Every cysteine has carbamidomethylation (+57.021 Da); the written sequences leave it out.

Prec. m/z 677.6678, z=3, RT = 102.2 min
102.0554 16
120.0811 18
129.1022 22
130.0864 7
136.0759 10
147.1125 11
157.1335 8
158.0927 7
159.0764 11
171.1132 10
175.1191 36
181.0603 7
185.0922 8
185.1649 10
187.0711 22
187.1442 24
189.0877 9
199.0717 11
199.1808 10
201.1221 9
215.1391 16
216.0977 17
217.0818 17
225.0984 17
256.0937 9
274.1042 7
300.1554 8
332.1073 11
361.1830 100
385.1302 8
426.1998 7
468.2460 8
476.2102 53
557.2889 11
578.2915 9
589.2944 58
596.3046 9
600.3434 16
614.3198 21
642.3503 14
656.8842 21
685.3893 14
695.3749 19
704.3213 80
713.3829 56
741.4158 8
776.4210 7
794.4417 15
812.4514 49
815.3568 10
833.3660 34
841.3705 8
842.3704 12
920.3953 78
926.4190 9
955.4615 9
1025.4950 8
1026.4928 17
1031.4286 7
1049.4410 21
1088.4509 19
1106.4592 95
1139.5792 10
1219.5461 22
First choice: APSSTLGVVIGESEDIDGER
Est. probability: 99%
Precursor error: +0.6 ppm
Intensity explained: 76%
Neutral mass: 2029.982 Da
Interpreted peaks: 175.1191 [y1+]; 361.1830 [y3+]; 476.2102 [y4+]; 589.2944 [y5+]; 704.3213 [y6+]; 833.3660 [y7+]; 920.3953 [y8+]; 1049.4410 [y9+]; 1106.4592 [y10+]; 1219.5461 [y11+]; 557.2889 [b6+]; 614.3198 [b7+]; 713.3829 [b8+]; 812.4514 [b9+]; 158.0927 [y1-NH3+]; 815.3568 [y7-H2O+]; 1031.4286 [y9-H2O+]; 1088.4509 [y10-H2O+]; 426.1998 [b5-H2O+]; 596.3046 [b7-H2O+]; 695.3749 [b8-H2O+]; 794.4417 [b9-H2O+]; 685.3893 [a8+]; 159.0764 [internal-GE-CO]; 171.1132 [internal-LG]; 185.0922 [internal-PS]; 187.0711 [internal-GE]; 187.1442 [internal-TL-CO]; 189.0877 [internal-ST]; 199.0717 [internal-ES-H2O]; 215.1391 [internal-TL]; 217.0818 [internal-ES]; 256.0937 [internal-GES-H2O]; 274.1042 [internal-GES]; 300.1554 [internal-IGE]; 332.1073 [internal-SED]; 102.0554 [E immonium]

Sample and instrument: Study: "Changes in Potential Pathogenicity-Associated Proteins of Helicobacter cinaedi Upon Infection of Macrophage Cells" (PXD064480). Species sampled: Helicobacter cinaedi CCUG 18818 = ATCC BAA-847. The protein sample was treated with trypsin for digestion. Source instrument: Q Exactive HF.